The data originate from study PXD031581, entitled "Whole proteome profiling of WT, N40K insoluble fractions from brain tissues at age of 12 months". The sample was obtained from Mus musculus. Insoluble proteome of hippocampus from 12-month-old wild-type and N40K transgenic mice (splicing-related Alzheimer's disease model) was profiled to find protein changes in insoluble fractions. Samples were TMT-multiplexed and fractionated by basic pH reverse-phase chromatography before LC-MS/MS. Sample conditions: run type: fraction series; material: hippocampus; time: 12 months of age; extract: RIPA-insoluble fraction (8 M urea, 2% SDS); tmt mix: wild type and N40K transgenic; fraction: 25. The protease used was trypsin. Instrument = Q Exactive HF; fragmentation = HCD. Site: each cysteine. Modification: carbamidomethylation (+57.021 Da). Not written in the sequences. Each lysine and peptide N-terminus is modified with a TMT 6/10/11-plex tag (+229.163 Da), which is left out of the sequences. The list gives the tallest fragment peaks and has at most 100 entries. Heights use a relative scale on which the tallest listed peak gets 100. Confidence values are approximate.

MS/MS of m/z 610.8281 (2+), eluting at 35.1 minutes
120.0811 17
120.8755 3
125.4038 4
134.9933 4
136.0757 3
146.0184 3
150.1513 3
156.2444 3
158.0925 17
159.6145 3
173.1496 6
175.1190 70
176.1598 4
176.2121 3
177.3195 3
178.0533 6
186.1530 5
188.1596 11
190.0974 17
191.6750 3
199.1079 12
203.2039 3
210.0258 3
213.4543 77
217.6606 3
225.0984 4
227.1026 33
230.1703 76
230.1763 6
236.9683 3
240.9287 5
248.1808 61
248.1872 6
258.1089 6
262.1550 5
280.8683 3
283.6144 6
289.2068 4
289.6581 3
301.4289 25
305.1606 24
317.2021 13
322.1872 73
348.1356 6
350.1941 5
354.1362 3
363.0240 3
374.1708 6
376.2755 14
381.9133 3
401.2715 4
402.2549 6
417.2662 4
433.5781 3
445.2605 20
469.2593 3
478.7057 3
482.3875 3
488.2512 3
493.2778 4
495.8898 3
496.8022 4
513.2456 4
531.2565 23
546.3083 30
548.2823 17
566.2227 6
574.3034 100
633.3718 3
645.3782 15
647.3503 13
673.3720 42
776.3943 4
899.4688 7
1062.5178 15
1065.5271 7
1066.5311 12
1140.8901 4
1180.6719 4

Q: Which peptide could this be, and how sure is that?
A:
- SQEVPEFR	0.99

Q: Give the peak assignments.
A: 120.0811 is immonium F | 158.0925 is y1-NH3 | 175.1190 is y1 | 199.1079 is internal-PE-CO | 227.1026 is internal-PE | 230.1703 is cleaved tag | 258.1089 is internal-QE | 289.2068 is a1 | 305.1606 is y2-NH3 | 317.2021 is b1 | 322.1872 is y2 | 374.1708 is internal-PEF | 417.2662 is a2 | 445.2605 is b2 | 531.2565 is y4-NH3 | 546.3083 is a3 | 548.2823 is y4 | 574.3034 is b3 | 645.3782 is a4 | 647.3503 is y5 | 673.3720 is b4 | 776.3943 is y6 | 899.4688 is b6